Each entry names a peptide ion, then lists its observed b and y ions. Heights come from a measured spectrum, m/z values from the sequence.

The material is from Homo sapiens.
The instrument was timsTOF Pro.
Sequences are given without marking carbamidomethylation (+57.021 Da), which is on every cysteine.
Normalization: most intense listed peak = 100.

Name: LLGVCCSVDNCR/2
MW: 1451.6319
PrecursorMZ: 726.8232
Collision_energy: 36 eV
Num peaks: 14
284.197 57 b3+
335.150 36 y2+
383.265 34 b4+
449.193 66 y3+
564.219 100 y4+
663.288 36 y5+
703.327 11 b6+
750.320 40 y6+
910.351 45 y7+
1070.381 47 y8+
1118.497 22 b10+
1169.450 20 y9+
1226.471 74 y10+
1339.555 22 y11+

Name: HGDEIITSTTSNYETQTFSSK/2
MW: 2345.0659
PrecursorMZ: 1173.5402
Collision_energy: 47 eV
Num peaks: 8
439.157 61 b4+
569.293 54 y5+
665.325 100 b6+
766.373 44 b7+
798.399 56 y7+
1055.500 74 b10+
1256.575 48 b12+
1419.639 19 b13+

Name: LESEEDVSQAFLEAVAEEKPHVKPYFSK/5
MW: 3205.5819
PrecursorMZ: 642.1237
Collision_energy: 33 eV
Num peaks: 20
330.166 58 b3+
381.213 49 y3+
459.209 48 b4+
551.806 63 y9++
588.251 80 b5+
615.853 68 y10++
641.329 100 y5+
680.375 67 y11++
703.278 36 b6+
744.896 77 y12++
769.424 92 y6+
780.414 89 y13++
802.346 31 b7+
865.467 58 y15++
929.989 72 y16++
986.531 69 y17++
1005.552 77 y8+
1060.065 60 y18++
1102.604 94 y9+
1230.699 64 y10+

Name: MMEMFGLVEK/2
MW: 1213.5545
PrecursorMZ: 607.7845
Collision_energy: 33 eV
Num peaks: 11
263.088 25 b2+
276.155 34 y2+
375.224 40 y3+
392.131 28 b3+
488.308 47 y4+
523.171 39 b4+
545.329 44 y5+
692.398 74 y6+
823.438 99 y7+
952.481 100 y8+
1083.521 55 y9+

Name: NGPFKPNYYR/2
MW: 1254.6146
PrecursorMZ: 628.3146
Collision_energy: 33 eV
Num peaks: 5
338.182 83 y2+
615.289 71 y4+
712.341 74 y5+
840.436 77 y6+
987.505 100 y7+

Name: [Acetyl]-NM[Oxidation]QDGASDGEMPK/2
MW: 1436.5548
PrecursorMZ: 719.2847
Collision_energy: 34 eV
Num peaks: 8
304.096 72 b2+
432.155 58 b3+
561.270 41 y5+
763.329 60 y7+
834.366 100 y8+
877.299 65 b8+
934.321 49 b9+
1134.473 62 y11+

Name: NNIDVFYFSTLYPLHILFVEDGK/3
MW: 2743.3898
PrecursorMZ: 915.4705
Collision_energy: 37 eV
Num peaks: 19
229.093 61 b2+
342.177 100 b3+
448.204 58 y4+
457.204 55 b4+
529.287 81 y9++
547.272 48 y5+
556.273 74 b5+
694.341 58 y6+
703.341 52 b6+
807.425 45 y7+
866.404 39 b7+
1021.535 60 y17++
1057.568 38 y9+
1095.069 40 y18++
1144.604 95 y19++
1202.117 46 y20++
1213.625 37 b20++
1258.659 20 y21++
1267.704 28 y11+

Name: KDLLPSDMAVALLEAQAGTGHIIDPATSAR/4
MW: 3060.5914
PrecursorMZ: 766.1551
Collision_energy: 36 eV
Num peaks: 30
333.188 48 y3+
470.297 18 b4+
535.781 100 b10++
569.304 60 y11++
571.300 96 b11++
602.326 68 y6+
627.842 67 b12++
648.339 28 y13++
683.857 89 y14++
717.353 50 y7+
747.887 90 y15++
748.905 81 b14++
769.409 40 b7+
783.405 34 y16++
784.424 43 b15++
830.437 31 y8+
847.926 62 y17++
900.450 52 b8+
904.469 64 y18++
943.521 50 y9+
961.010 65 y19++
971.487 45 b9+
996.529 78 y20++
1046.063 48 y21++
1070.555 45 b10+
1080.580 29 y10+
1137.601 18 y11+
1141.592 36 b11+
1254.676 41 b12+
1367.760 43 b13+

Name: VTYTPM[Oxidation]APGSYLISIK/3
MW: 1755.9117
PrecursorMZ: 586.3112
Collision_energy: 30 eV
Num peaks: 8
460.313 81 y4+
465.234 54 b4+
562.287 82 b5+
646.850 98 y12++
697.373 100 y13++
709.323 33 b6+
736.460 57 y6+
977.567 52 y9+

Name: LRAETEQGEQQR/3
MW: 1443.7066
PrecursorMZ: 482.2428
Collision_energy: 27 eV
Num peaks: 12
303.178 21 y2+
341.230 16 b3+
431.236 56 y3+
470.272 31 b4+
560.279 31 y4+
571.320 33 b5+
617.300 32 y5+
700.362 100 b6+
745.359 25 y6+
828.421 9 b7+
885.442 14 b8+
1014.485 17 b9+

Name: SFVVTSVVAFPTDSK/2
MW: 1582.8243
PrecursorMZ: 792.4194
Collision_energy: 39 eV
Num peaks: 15
235.108 51 b2+
334.176 87 b3+
433.245 49 b4+
450.219 37 y4+
534.292 31 b5+
547.272 67 y5+
694.341 45 y6+
720.393 29 b7+
765.378 100 y7+
819.461 31 b8+
864.446 38 y8+
963.515 30 y9+
1050.547 33 y10+
1151.594 43 y11+
1250.663 29 y12+